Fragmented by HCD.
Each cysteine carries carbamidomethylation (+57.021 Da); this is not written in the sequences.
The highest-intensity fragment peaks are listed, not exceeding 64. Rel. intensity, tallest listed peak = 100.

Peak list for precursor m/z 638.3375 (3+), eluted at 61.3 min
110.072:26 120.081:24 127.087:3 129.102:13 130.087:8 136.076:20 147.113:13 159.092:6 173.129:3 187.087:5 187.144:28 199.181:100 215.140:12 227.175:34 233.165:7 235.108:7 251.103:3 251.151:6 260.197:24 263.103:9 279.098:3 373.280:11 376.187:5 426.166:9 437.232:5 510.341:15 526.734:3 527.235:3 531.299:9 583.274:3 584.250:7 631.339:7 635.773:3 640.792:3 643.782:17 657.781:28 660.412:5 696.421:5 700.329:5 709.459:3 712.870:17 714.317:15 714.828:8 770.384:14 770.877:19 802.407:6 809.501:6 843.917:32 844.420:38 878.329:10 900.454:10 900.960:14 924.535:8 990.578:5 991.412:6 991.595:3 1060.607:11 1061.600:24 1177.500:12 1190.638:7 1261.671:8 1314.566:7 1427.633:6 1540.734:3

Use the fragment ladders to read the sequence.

The precursor is at m/z 638.3375, its charge is 3+, and its neutral mass is 1911.991 Da.

Start at 19.018 (water plus a proton) and follow the y series from the C-terminus:
y1 147.113: +128.095 = K
y2 260.197: +113.084 = L/I
y3 373.280: +113.083 = L/I
y4 510.341: +137.061 = H
y5 696.421: +186.080 = W
y6 809.501: +113.080 = L/I
y7 924.535: +115.034 = D
y8 1061.600: +137.065 = H
y9 1190.638: +129.038 = E
y10 1261.671: +71.033 = A
From the final y ion to the full peptide (MH+): 651.33 = a gap of unknown composition

In the b series, reading runs from the N-terminus and begins at a proton (1.007):
b2 227.175: +226.168 = possibly L/I + L/I
b? 1540.734: +1313.559 = a gap of unknown composition
Delta (MH+ - H2O - last b): 354.25 = a gap of unknown composition

The complement of y 1261.671 lies 425.16 from b 227.175: a gap of unknown composition

From these steps alone: <226.168><425.16>AEHDLWHLLK. Any L could be I.

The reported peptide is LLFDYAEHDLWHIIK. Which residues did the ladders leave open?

226.168 Da is LL, whose residues add up to 226.168.
425.16 Da is FDY, whose residues add up to 425.159.
Total: 1911.988 Da calculated, 1911.991 Da from the precursor.

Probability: 0.99
Assignments:
- 147.113: y1
- 260.197: y2
- 373.280: y3
- 187.144: y3(2+)
- 510.341: y4
- 696.421: y5
- 809.501: y6
- 924.535: y7
- 1061.600: y8
- 531.299: y8(2+)
- 1190.638: y9
- 1261.671: y10
- 631.339: y10(2+)
- 712.870: y11(2+)
- 770.384: y12(2+)
- 843.917: y13(2+)
- 900.454: y14(2+)
- 227.175: b2
- 1540.734: b12
- 129.102: y1-18
- 130.087: y1-17
- 199.181: a2
- 235.108: int YA
- 251.103: int DY-28
- 251.151: int HI
- 263.103: int FD
- 279.098: int DY
- 376.187: int LFD
- 426.166: int FDY
- 437.232: int LWH
- 110.072: Imm-H
- 120.081: Imm-F
- 136.076: Imm-Y
- 159.092: Imm-W
- 844.420: y13(2+)+i
- 900.960: y14(2+)+i